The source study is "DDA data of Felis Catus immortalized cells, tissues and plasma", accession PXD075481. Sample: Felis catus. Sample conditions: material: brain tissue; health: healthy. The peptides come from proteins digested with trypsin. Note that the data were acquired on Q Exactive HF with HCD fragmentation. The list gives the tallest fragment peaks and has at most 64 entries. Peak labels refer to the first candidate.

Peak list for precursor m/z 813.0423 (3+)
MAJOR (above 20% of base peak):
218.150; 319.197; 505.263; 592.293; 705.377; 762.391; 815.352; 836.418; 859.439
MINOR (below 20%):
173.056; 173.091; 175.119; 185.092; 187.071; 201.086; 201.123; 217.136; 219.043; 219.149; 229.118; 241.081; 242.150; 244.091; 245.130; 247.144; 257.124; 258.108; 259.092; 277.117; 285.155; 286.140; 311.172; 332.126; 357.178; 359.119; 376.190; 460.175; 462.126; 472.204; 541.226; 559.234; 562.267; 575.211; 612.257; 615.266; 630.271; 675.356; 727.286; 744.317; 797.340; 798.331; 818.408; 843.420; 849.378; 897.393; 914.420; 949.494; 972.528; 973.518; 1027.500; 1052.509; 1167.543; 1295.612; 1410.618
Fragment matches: 173.06 internal DG | 173.09 a2 | 187.07 internal EG | 201.09 b2 | 201.12 y2-NH3 | 217.14 internal IM-CO | 218.15 y2 | 219.04 internal DC | 229.12 internal LD | 244.09 internal DGA | 245.13 internal IM | 257.12 internal ANA | 258.11 b3 | 285.16 internal VAN | 286.14 internal DVA | 319.20 y3 | 332.13 internal DCI | 357.18 internal LDGA | 359.12 internal DGAD | 505.26 y5 | 541.23 b6-H2O | 559.23 b6 | 592.29 y6 | 612.26 b7-H2O | 630.27 b7 | 705.38 y7 | 727.29 b8-NH3 | 744.32 b8 | 797.34 b9-H2O | 798.33 b9-NH3 | 815.35 b9 | 818.41 y8-H2O | 836.42 y8 | 897.39 b10-NH3 | 914.42 b10 | 949.49 y9 | 1027.50 b11 | 1052.51 y10 | 1167.54 y11 | 1410.62 y14
Likeliest peptide: AEGSDVANAVLDGADCIMLSGETAK
Reliability: 0.99
Modified residues: none
Chemical formula: C99H165N27O40S2
Theoretical neutral mass: 2436.1149 Da
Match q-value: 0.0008
Protein match: Pyruvate kinase PKM (PKM, P11979)
Neutral mass: 2436.105 Da